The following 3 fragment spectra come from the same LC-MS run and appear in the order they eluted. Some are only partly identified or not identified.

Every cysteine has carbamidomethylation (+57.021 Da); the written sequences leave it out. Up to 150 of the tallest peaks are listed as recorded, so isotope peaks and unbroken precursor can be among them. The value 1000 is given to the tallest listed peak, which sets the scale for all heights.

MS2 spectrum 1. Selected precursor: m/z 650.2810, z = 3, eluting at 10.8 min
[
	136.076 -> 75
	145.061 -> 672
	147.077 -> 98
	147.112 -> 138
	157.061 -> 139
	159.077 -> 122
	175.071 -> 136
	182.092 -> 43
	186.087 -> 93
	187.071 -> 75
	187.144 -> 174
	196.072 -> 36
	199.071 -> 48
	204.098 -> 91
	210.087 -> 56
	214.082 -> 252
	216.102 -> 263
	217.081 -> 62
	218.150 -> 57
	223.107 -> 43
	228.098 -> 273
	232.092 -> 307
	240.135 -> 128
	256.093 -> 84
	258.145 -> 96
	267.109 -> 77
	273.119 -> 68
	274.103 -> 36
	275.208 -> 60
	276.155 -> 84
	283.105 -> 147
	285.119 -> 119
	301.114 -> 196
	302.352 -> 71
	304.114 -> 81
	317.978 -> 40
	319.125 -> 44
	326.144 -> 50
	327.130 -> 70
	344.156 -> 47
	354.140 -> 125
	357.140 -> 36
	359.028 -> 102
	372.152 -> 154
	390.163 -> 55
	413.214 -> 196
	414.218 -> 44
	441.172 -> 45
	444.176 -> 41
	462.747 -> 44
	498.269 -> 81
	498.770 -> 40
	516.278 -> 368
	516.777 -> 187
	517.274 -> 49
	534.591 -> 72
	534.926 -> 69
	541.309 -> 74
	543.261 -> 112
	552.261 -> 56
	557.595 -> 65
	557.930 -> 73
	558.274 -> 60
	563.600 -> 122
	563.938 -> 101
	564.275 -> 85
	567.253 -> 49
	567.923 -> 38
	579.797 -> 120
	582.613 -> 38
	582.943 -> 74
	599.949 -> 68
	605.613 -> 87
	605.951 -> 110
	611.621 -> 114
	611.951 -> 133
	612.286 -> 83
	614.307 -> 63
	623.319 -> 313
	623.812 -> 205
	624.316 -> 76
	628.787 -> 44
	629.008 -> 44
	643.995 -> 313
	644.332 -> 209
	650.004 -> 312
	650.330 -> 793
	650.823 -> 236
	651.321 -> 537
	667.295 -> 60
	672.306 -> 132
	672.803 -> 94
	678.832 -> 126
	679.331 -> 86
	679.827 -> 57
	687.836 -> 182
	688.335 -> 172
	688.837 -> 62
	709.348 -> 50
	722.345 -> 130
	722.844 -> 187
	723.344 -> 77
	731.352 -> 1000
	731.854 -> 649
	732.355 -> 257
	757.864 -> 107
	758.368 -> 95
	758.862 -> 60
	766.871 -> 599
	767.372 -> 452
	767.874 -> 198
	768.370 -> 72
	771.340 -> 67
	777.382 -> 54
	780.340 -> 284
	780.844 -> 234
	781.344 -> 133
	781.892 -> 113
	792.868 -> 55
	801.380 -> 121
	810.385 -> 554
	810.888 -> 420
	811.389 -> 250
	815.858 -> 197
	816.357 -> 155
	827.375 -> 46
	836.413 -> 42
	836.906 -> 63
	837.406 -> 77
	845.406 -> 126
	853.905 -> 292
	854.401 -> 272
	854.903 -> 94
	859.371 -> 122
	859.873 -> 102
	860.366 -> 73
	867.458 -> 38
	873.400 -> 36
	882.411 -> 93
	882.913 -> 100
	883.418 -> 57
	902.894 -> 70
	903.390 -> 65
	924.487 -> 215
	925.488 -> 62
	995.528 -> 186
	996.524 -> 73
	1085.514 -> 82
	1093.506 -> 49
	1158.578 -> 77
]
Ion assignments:
  147.112 y1
  276.155 y2
  413.214 y3
  541.309 y4
  1093.506 y9
  628.787 y10++
  672.306 y11++
  780.340 y13++
  815.858 y14++
  859.371 y15++
  902.894 y16++
  145.061 b2
  232.092 b3
  319.125 b4
  390.163 b5
  258.145 y2-H2O
  924.487 y8-H3PO4
  462.747 y8-H3PO4++
  995.528 y9-H3PO4
  498.269 y9-H3PO4++
  1158.578 y10-H3PO4
  579.797 y10-H3PO4++
  623.319 y11-H3PO4++
  687.836 y12-H3PO4++
  731.352 y13-H3PO4++
  771.340 y13-H2O++
  766.871 y14-H3PO4++
  810.385 y15-H3PO4++
  853.905 y16-H3PO4++
  882.411 y17-H3PO4++
  214.082 b3-H2O
  301.114 b4-H2O
  372.152 b5-H2O
  204.098 a3
  147.077 internal SS-CO
  157.061 internal SS-H2O
  159.077 internal SA
  175.071 internal SS
  199.071 internal SE-H2O
  217.081 internal SE
  267.109 internal HE
  304.114 internal SES
  136.076 imm Y
  414.218 y3 13C
  498.770 y9-H3PO4++ 13C
  672.803 y11++ 13C
  688.335 y12-H3PO4++ 13C
  688.837 y12-H3PO4++ 13C2
  731.854 y13-H3PO4++ 13C
  732.355 y13-H3PO4++ 13C2
  767.372 y14-H3PO4++ 13C
  767.874 y14-H3PO4++ 13C2
  768.370 y14-H3PO4++ 13C3
  780.844 y13++ 13C
  781.344 y13++ 13C2
  810.888 y15-H3PO4++ 13C
  811.389 y15-H3PO4++ 13C2
  816.357 y14++ 13C
  854.401 y16-H3PO4++ 13C
  854.903 y16-H3PO4++ 13C2
  859.873 y15++ 13C
  860.366 y15++ 13C2
  882.913 y17-H3PO4++ 13C
  883.418 y17-H3PO4++ 13C2
  903.390 y16++ 13C
  925.488 y8-H3PO4 13C
  996.524 y9-H3PO4 13C
Candidates: {"SGSSASESYAGS[+79.9663]EKKHEK": 0.95}
Matched intensity: 57%; Protein match: YTH domain-containing protein 1 (YTHDC1, Q96MU7); Residues: 315-332

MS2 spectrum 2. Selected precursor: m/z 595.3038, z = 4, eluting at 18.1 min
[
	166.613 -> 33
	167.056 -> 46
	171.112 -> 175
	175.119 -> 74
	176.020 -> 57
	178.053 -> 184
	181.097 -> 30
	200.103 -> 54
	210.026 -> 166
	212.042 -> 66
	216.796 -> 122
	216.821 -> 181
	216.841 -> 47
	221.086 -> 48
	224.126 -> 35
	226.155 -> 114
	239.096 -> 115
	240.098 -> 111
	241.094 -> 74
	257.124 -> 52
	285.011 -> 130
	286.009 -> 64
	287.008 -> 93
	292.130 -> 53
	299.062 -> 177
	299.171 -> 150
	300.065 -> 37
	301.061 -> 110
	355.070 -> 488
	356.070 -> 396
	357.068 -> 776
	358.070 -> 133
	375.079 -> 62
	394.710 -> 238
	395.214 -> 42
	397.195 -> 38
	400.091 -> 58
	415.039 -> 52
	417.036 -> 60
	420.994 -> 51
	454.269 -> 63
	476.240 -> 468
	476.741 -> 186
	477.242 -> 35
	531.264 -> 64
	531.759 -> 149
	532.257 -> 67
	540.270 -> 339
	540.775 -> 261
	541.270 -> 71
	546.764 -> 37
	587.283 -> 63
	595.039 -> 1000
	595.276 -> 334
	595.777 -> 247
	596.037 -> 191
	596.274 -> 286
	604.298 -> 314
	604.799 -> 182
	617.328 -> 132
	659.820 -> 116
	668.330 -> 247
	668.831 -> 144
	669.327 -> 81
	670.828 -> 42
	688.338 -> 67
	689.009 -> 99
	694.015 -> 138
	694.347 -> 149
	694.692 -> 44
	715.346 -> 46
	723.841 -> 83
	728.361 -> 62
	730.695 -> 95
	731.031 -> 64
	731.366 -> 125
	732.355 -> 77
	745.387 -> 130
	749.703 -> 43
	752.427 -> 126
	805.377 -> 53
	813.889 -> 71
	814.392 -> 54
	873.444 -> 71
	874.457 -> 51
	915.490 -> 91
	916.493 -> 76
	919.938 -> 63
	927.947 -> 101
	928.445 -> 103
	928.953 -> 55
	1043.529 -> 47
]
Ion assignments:
  175.119 y1
  394.710 y8++
  476.240 y9++
  540.270 y10++
  604.298 y11++
  668.330 y12++
  732.355 y13++
  813.889 y14++
  927.947 y16++
  694.015 y18+++
  171.112 b2
  299.171 b3
  752.427 b7
  915.490 b8
  531.264 y10-H2O++
  531.759 y10-NH3++
  659.820 y12-NH3++
  723.841 y13-NH3++
  805.377 y14-NH3++
  454.269 internal PKEV
  617.328 internal PKEVY
  745.387 internal PKEVYQ
  395.214 y8++ 13C
  476.741 y9++ 13C
  477.242 y9++ 13C2
  532.257 y10-NH3++ 13C
  540.775 y10++ 13C
  604.799 y11++ 13C
  668.831 y12++ 13C
  669.327 y12++ 13C2
  694.347 y18+++ 13C
  814.392 y14++ 13C
  916.493 b8 13C
  928.445 y16++ 13C
  928.953 y16++ 13C2
Candidates: {"VAQPKEVYQQQQYGSGGR[+28.0313]GNR": 0.80}

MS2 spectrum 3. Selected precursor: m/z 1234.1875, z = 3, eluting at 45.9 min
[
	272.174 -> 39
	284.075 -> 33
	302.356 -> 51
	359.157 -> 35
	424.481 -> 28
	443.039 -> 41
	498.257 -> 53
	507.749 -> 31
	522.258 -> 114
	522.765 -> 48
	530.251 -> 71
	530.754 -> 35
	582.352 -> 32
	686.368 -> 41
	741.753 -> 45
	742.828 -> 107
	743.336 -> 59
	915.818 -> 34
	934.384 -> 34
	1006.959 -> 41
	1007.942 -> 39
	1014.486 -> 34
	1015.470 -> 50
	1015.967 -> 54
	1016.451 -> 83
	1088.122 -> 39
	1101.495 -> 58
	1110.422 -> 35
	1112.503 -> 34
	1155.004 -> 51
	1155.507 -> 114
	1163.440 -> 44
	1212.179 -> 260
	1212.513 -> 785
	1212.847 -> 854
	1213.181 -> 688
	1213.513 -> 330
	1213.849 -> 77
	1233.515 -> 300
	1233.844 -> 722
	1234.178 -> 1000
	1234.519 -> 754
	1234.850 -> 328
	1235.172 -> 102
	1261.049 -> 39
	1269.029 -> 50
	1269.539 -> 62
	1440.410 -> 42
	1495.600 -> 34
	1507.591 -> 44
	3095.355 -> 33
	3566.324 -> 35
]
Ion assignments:
  522.258 y8++
  742.828 y11++
  1155.004 y17++
  1212.513 y18++
  359.157 b4
  1006.959 y15-H2O++
  1212.179 p-CH4SO+++
  1233.515 p+++
  1155.507 y17++ 13C
  1233.844 p+++ 13C
  1234.178 p+++ 13C2
  1234.519 p+++ 13C3
Candidates: {"SAAEM[+15.9949]YGSSFDLDYDFQRDYYDRMYSYPAR via the M+2 peak": 0.45, "SAAEM[+15.9949]YGSSFDLDYDFQ[+0.9840]RDYYDRMYSYPAR via the M+1 peak": 0.10}
The extra dalton could be deamidation or an isotope peak.

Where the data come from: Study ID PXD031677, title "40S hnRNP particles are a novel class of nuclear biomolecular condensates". The sample analysed here came from Homo sapiens. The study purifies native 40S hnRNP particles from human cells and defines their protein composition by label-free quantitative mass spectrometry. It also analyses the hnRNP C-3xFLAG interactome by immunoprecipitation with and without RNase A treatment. Enzyme: trypsin.